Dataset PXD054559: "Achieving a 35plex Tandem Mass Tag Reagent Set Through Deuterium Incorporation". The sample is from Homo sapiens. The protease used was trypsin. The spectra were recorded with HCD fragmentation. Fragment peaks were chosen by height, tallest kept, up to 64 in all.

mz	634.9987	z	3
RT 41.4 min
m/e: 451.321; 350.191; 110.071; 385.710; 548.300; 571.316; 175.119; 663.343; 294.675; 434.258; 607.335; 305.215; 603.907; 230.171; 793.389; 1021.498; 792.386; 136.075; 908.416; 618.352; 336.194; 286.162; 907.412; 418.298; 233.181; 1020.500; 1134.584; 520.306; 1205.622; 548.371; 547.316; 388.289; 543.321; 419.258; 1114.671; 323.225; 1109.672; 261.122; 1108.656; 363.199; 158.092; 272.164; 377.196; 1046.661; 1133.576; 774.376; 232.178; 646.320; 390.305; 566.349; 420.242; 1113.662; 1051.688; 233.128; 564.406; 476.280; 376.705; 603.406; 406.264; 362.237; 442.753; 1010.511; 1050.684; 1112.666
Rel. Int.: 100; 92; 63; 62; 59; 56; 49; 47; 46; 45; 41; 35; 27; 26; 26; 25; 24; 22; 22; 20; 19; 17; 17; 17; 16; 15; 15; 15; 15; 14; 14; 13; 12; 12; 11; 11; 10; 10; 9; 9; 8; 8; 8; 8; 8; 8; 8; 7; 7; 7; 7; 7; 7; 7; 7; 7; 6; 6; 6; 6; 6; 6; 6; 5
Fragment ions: 175.119 y1 +R, 663.343 y5, 792.386 y6 +E, 907.412 y7 +D, 1020.500 y8 +L, 1133.576 y9 +L, 434.258 b1 +[TMTpro]-E, 571.316 b2 +H, 286.162 b2++, 350.191 b3++ +Q, 385.710 b4++ +A, 158.092 y1-NH3, 646.320 y5-NH3, 774.376 y6-H2O, 376.705 b4-H2O++, 377.196 b4-NH3++, 406.264 a1, 543.321 a2, 233.128 internal PY-CO, 261.122 internal PY, 110.071 imm H, 136.075 imm Y, 305.215 tag ion
Possible sequences:
1. [TMTpro]-EHQALLDEPYLDR | near certain
Mods: a TMTpro tag on the N-terminus; Formula: C78[13C]7H132N20[15N]2O27; Precursor error: -3.4 ppm; Cleavages seen: 9 of 12; From protein: Histone deacetylase 4 (HDAC4, P56524)